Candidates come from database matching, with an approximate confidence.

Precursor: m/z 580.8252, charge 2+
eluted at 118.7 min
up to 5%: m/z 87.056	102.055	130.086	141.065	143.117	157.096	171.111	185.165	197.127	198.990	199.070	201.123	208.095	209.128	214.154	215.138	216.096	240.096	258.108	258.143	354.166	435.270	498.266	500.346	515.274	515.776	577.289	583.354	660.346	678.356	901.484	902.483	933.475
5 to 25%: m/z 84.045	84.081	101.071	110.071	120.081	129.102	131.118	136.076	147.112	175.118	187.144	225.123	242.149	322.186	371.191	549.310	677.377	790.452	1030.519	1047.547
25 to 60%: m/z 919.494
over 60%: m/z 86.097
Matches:
- IQELQNLFR [99%]
PTMs: none
Monoisotopic mass: 1159.6350 Da
Precursor error: +0.8 ppm
Bond coverage: 8 of 8
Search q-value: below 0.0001
Species: Saccharomyces cerevisiae
Identified fragments:
  84.045 imm. E-H2O
  86.097 imm. L/I
  87.056 imm. N
  101.071 imm. Q
  102.055 imm. E
  120.081 imm. F
  175.118 y1
  214.154 a2
  225.123 b2-NH3
  240.096 QE-H2O internal
  242.149 b2
  258.108 QE internal
  322.186 y2
  354.166 b3-NH3
  371.191 b3
  435.270 y3
  515.274 y8-H2O²⁺
  515.776 y8-H2O²⁺ isotope
  549.310 y4
  660.346 y5-NH3
  677.377 y5
  790.452 y6
  901.484 y7-H2O
  902.483 y7-H2O isotope
  919.494 y7
  1030.519 y8-NH3
  1047.547 y8

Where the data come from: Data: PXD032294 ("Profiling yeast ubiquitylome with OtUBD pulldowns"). The sample was taken from Saccharomyces cerevisiae. Experimental condition: material: whole cell lysate, affinity pulldown eluate; medium: YPD; time: mid-exponential phase. The protease used was trypsin. Instrument | Q Exactive.